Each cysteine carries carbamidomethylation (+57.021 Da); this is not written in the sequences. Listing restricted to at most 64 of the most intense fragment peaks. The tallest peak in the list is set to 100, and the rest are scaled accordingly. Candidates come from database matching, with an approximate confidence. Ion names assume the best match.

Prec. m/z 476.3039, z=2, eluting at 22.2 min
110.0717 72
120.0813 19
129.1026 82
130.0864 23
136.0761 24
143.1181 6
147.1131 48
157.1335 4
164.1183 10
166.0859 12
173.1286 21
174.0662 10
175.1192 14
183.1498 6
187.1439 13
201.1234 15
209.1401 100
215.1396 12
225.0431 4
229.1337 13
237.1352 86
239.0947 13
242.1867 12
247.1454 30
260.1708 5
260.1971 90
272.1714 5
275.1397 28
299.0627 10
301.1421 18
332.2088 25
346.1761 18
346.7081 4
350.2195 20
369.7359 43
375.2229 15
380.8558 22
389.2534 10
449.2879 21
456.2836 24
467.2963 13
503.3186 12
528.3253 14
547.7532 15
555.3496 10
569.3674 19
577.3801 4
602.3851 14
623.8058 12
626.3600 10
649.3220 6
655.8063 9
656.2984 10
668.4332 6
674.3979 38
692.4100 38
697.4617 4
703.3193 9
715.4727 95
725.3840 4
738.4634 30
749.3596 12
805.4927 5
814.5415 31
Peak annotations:
* 209.1401 = a2
* 715.4727 = y6
* 260.1971 = y2
* 237.1352 = b2
* 129.1026 = y1-H2O
* 110.0717 = imm. H
* 147.1131 = y1
* 674.3979 = b6-H2O
* 692.4100 = b6
* 814.5415 = y7
* 332.2088 = b3-H2O
* 456.2836 = int. LVKD
* 130.0864 = y1-NH3
* 449.2879 = b4
* 350.2195 = b3
* 375.2229 = y3
* 602.3851 = y5
* 467.2963 = p-H2O^2+
* 242.1867 = y2-H2O
* 503.3186 = y4
* 805.4927 = b7
* 577.3801 = b5
* 346.7081 = b6^2+
* 697.4617 = y6-H2O
Candidate sequences:
#1 HVLVKDIK, probability 0.99
Mods: none
Formula: C44H78N12O11
Calculated mass: 950.5913 Da
Intensity explained: 61%
Cleavages seen: 7 of 7
Source protein: AMSH-like protease (STAMBPL1, Q96FJ0)
Location: 422-429
Taxon: Homo sapiens
Observed mass: 950.593 Da

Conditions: Sample species: Homo sapiens. Cleaved with trypsin. Dissociation method: HCD.